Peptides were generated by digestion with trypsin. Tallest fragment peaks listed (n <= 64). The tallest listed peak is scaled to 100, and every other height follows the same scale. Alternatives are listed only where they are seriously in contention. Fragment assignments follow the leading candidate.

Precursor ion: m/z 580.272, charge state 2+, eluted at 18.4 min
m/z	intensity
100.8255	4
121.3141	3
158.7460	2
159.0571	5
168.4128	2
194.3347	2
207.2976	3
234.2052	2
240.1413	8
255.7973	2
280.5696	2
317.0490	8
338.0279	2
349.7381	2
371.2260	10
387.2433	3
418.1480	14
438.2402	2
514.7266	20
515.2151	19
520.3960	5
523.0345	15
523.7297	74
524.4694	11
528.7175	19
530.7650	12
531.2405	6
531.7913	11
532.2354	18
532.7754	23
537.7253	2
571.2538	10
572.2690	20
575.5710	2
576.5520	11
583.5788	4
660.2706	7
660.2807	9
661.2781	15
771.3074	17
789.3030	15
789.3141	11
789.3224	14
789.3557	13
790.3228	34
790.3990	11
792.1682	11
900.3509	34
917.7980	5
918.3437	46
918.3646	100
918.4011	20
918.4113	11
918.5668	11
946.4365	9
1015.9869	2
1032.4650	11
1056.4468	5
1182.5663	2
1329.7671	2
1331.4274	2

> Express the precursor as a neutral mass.
Result 1158.529 Da; calc: (m/z − 1.00728) × 2.

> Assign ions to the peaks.
y6 (918.36) | y7^2 (523.73) | y6-18 (900.35) | y7-18^2 (514.73) | y7-17^2 (515.22) | y5-18 (771.31) | y2 (418.15) | y5 (789.31) | b3 (371.23) | y4 (660.27) | y3 (531.24)

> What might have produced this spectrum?
LKEEELY(+79.97)R
Confidence in the match: 99%
Other possibilities: none found

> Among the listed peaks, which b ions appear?
b3.